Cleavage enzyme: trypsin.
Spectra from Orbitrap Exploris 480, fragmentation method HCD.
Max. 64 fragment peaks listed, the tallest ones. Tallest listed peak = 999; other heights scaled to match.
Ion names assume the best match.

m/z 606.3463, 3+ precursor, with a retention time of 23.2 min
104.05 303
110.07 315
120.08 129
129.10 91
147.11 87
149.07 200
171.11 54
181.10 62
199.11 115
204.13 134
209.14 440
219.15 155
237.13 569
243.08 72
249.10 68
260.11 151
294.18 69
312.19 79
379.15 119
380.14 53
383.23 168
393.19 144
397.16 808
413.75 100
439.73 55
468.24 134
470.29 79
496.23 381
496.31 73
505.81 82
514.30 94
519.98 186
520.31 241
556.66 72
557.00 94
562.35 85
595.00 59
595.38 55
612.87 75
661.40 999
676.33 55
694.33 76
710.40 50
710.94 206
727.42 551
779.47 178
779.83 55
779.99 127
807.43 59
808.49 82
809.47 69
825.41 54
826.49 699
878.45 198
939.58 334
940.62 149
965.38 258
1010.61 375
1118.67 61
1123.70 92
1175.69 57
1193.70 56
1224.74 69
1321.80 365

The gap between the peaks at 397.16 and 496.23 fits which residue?
Gap of 99.07 observed, consistent with residue mass 99.07 for valine (V).

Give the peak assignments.
104.05 immonium M, 110.07 immonium H, 129.10 y1-H2O, 147.11 y1, 171.11 int PT-CO, 181.10 int PT-H2O, 199.11 int PT, 204.13 y2, 209.14 int HV-CO, 237.13 int HV, 243.08 b2-NH3, 260.11 b2, 294.18 int PTI-H2O, 312.19 int PTI, 379.15 b3-H2O, 380.14 b3-NH3, 383.23 int PTIA, 397.16 b3, 413.75 y8++, 439.73 b8++, 468.24 a4, 470.29 y9++, 496.23 b4, 496.31 int PTIAI, 505.81 y10++, 514.30 y5, 519.98 y15+++, 520.31 y15+++ 13C, 562.35 y11++, 612.87 y12++, 661.40 y13++, 694.33 b6, 710.40 y7-NH3, 710.94 y14++, 727.42 y7, 779.47 y15++, 826.49 y8, 878.45 b8, 939.58 y9, 1010.61 y10, 1123.70 y11, 1224.74 y12, 1321.80 y13

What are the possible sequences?
MQHVPTIAIVGRPNVGK
How sure: confident
Alternatives: none close